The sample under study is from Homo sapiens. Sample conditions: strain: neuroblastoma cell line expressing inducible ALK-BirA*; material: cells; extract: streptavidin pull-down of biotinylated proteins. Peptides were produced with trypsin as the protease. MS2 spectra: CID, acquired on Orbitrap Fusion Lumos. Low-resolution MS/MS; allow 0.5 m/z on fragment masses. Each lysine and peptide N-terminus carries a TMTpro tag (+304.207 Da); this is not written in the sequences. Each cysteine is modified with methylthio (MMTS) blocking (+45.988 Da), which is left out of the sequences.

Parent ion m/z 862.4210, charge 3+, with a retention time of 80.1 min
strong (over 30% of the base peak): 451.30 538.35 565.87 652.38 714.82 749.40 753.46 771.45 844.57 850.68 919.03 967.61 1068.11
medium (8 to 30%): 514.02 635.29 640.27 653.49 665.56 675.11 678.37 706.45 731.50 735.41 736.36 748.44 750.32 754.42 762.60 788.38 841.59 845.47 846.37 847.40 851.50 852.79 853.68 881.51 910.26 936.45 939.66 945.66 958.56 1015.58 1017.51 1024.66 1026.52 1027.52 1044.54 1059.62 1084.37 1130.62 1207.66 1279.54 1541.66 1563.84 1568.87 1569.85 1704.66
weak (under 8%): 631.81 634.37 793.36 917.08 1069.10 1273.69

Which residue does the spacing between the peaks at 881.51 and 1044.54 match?
Observed difference: 163.03. Matching residue: tyrosine (Y). Residue mass: 163.06.

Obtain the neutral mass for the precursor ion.
From (m/z − 1.00728) × 3 we get 2584.241 Da.

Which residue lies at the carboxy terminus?
K, lysine.

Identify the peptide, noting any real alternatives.
- SGTQAPGNLCCLYQTNSK, probability 0.99

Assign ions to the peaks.
451.30	y1+
538.35	y2+
652.38	y3+
753.46	y4+
881.51	y5+
1044.54	y6+
919.03	y13++
678.37	b4+
749.40	b5+
846.37	b6+
1017.51	b8+
1130.62	b9+
565.87	b9++
1279.54	b10+
640.27	b10++
714.82	b11++
1541.66	b12+
771.45	b12++
1704.66	b13+
852.79	b13++
917.08	b14++
967.61	b15++
1024.66	b16++
1068.11	b17++
634.37	y3-H2O+
635.29	y3-NH3+
735.41	y4-H2O+
736.36	y4-NH3+
1026.52	y6-H2O+
945.66	y14-H2O++
958.56	b15-H2O++
1015.58	b16-H2O++
653.49	y3+ isotope
750.32	b5+ isotope
754.42	y4+ isotope
847.40	b6+ isotope

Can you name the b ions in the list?
b4, b5, b6, b8, b9, b10, b11, b12, b13, b14, b15, b16 and b17.